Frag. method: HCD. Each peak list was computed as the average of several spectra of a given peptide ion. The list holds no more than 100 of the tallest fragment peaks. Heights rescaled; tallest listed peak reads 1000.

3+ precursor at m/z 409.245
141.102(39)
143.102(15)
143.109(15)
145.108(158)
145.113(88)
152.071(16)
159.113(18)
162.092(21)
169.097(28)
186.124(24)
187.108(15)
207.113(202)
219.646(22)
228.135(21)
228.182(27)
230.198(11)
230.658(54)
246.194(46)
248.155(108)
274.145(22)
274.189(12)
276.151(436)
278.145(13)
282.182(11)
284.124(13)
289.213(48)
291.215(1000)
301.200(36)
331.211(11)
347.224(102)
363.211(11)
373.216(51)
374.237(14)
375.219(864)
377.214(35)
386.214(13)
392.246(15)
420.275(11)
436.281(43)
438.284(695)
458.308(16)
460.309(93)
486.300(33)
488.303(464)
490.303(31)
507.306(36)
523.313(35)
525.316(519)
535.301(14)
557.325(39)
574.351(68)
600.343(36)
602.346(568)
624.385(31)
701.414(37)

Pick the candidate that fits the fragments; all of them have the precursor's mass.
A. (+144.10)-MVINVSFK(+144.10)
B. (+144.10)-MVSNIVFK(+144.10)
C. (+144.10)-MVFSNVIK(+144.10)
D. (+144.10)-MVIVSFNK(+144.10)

Best fit: A

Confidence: 0.99
Annotated peaks: 145.108: cleaved tag; 159.113: int. VS-CO; 169.097: int. VS-H2O; 187.108: int. VS; 219.646: y2++; 228.135: int. IN; 248.155: a1; 274.189: y1-NH3; 276.151: b1; 291.215: y1; 347.224: a2; 375.219: b2; 420.275: y2-H2O; 438.284: y2; 460.309: a3; 488.303: b3; 507.306: y3-H2O; 525.316: y3; 574.351: a4; 602.346: b4; 624.385: y4; 701.414: b5